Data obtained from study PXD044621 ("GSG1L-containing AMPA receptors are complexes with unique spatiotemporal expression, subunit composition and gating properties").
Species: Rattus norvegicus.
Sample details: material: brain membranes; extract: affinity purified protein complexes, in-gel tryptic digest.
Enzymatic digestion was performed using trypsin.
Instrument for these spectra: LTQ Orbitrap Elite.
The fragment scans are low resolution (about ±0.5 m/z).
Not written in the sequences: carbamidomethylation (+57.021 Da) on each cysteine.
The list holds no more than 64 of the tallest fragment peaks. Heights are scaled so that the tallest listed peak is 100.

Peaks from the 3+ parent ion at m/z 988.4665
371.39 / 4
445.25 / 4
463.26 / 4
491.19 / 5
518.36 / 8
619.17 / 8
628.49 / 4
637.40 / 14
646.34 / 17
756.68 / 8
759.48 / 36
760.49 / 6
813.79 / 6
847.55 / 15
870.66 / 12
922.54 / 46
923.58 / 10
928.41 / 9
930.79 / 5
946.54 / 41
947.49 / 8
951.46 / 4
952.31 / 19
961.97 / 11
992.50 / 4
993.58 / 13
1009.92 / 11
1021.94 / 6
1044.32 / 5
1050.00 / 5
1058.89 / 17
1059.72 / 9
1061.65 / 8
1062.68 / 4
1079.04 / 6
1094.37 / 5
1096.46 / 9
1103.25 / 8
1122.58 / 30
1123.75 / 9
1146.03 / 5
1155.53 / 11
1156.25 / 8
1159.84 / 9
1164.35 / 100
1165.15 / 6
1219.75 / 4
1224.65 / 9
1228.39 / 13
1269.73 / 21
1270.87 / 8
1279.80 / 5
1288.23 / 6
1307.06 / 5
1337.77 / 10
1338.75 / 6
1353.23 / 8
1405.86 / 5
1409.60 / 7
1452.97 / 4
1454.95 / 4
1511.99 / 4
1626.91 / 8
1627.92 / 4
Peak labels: 491.19 is b4-18, 518.36 is y4, 628.49 is y5-18, 637.40 is b5, 646.34 is y5, 756.68 is y12(2+), 759.48 is y6, 760.49 is y6 M+1, 847.55 is b7, 870.66 is y14(2+), 922.54 is y7, 923.58 is y7 M+1, 946.54 is b8, 947.49 is b8 M+1, 952.31 is y15(2+), 993.58 is y8, 1009.92 is y16(2+), 1058.89 is y17(2+), 1061.65 is b9, 1062.68 is b9 M+1, 1103.25 is b18(2+), 1122.58 is y9, 1123.75 is y9 M+1, 1159.84 is b19(2+), 1164.35 is y19(2+), 1224.65 is b10, 1228.39 is y20(2+), 1269.73 is y10, 1270.87 is y10 M+1, 1288.23 is b21(2+), 1337.77 is b11, 1338.75 is b11 M+1, 1626.91 is y13, 1627.92 is y13 M+1
Plausible peptides:
#1 EESYQPIVDYIDNQFEAYLQEELK (prob. 99%)
Chemical formula: C134H195N29O47 | Theoretical neutral mass: 2962.3760 Da | Error: +0.6 ppm | Explained intensity: 75% | Bonds covered: 16 of 23 | Protein: Septin-10 (Septin10, Q5PQK1) | Residues: 113-136 | Taxon: Rattus norvegicus | Measured neutral mass: 2962.378 Da | Order not shown by the fragments: E1-Y4, P6-I7, N13-Q14, E22-K24